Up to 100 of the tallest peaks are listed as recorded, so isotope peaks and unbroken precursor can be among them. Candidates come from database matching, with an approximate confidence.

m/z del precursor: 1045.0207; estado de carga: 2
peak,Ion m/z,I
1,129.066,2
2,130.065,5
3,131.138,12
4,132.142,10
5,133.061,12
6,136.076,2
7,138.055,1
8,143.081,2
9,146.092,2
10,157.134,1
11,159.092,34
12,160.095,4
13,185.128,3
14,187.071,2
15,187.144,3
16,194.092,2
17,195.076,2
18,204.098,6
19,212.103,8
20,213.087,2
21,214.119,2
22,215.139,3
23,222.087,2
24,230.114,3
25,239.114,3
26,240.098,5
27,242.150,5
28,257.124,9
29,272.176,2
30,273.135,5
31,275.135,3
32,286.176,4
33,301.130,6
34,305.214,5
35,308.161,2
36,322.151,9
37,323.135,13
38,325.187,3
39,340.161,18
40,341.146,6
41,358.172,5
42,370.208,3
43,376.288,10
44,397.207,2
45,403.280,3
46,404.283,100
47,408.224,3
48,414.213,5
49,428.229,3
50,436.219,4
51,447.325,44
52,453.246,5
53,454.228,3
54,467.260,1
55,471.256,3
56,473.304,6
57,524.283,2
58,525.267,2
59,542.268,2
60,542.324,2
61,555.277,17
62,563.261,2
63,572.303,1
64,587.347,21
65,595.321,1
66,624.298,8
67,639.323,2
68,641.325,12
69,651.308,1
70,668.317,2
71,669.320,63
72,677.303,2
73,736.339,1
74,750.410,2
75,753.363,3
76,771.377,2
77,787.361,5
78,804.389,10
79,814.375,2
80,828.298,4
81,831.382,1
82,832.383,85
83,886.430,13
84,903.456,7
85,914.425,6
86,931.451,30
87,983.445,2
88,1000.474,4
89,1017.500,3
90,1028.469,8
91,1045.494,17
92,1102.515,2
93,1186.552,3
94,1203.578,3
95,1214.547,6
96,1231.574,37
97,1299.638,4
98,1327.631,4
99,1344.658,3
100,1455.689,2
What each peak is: [(131.138, "tag reporter"), (132.142, "tag reporter"), (136.076, "imm. Y"), (143.081, "internal AA"), (157.134, "internal IA-CO"), (159.092, "imm. W"), (160.095, "imm. W M+1"), (185.128, "internal IA"), (187.071, "y(2)-NH3"), (187.144, "internal TI-CO"), (204.098, "y(2)"), (212.103, "internal QT-H2O"), (214.119, "internal VN"), (215.139, "internal TI"), (230.114, "internal QT"), (242.150, "internal IQ"), (257.124, "y(3)-H2O"), (273.135, "internal NW-CO"), (275.135, "y(3)"), (286.176, "internal TIA"), (301.130, "internal NW"), (305.214, "intact tag"), (340.161, "internal QQT-H2O"), (358.172, "internal QQT"), (370.208, "y(4)-H2O"), (376.288, "a(1)"), (404.283, "b(1)"), (414.213, "internal NWI"), (428.229, "internal WIQ"), (471.256, "y(5)-H2O"), (555.277, "b(2)"), (563.261, "internal YVNW"), (641.325, "a(3)"), (651.308, "b(3)-H2O"), (669.320, "b(3)"), (804.389, "a(4)"), (814.375, "b(4)-H2O"), (832.383, "b(4)"), (903.456, "a(5)"), (914.425, "b(5)-NH3"), (931.451, "b(5)"), (1028.469, "b(6)-NH3"), (1203.578, "a(7)"), (1214.547, "b(7)-NH3"), (1231.574, "b(7)"), (1327.631, "b(8)-NH3"), (1344.658, "b(8)"), (1455.689, "b(9)-NH3")]
Sequence: [+304.2071]-VC[+47.9847]NYVNWIQQTIAAN (confidence 0.90)
Elemental formula: C85[13C]7H142N22[15N]2O29S
Error: -0.1 ppm
Bond coverage: 9 of 14
Neutral mass: 2088.027 Da
Order not fixed by the main ion series: N6-W7, Q9-I12, A14-N15

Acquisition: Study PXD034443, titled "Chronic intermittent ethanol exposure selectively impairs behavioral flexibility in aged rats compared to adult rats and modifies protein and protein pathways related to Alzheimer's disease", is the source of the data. Source species: Rattus norvegicus. The sample: material: hippocampus; time: aged (70 weeks old at start); tmt mix: ethanol gavage and water gavage rats; fraction: 14. Proteolysis: trypsin. Spectrometer: Q Exactive HF.